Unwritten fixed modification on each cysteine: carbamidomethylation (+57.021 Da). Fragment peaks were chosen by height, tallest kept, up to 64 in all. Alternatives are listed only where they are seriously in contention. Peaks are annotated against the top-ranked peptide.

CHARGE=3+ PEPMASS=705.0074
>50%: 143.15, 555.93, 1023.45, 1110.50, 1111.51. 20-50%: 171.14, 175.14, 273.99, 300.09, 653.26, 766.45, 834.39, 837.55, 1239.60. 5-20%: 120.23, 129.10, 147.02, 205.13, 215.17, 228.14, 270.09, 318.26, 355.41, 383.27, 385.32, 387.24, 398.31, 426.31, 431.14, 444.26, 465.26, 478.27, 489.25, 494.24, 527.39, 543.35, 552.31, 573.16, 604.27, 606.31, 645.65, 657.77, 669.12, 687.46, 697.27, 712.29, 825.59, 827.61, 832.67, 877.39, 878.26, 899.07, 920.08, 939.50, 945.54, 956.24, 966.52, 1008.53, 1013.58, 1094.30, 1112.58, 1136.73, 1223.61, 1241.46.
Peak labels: y1 175.14, b2 205.13, b3-H2O 300.09, b3 318.26, b6-H2O 543.35, y9 2+ 555.93, y11 2+ 669.12, y5 697.27, y12 2+ 712.29, y15 2+ 834.39, y8 1013.58, y9 1110.50, y9 M+1 1111.51, y10 1223.61
Proposed sequence: FGLEGGESLIPGMKEMFDR, probability 0.99
Mods: none | Molecular formula: C93H145N23O29S2 | Monoisotopic mass: 2112.0020 Da | Error: -0.8 ppm | Share of listed intensity explained: 34% | Bonds covered: 10 of 18 | Measured neutral mass: 2112.000 Da | Order not fixed by the main ion series: F1-G2, G5-E7, G12-K14, E15-D18

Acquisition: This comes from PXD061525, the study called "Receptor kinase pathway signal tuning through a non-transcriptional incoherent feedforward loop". The sample analysed here came from Arabidopsis thaliana. Sample conditions: treatment: mock; material: seedlings; time: 2 h treatment; extract: anti-GFP immunoprecipitate, MAKR5 gel band 60-100 kDa. Proteolytic enzyme: trypsin. Data acquired on Orbitrap Fusion. Fragments were measured at unit resolution, so match them within 0.5 m/z.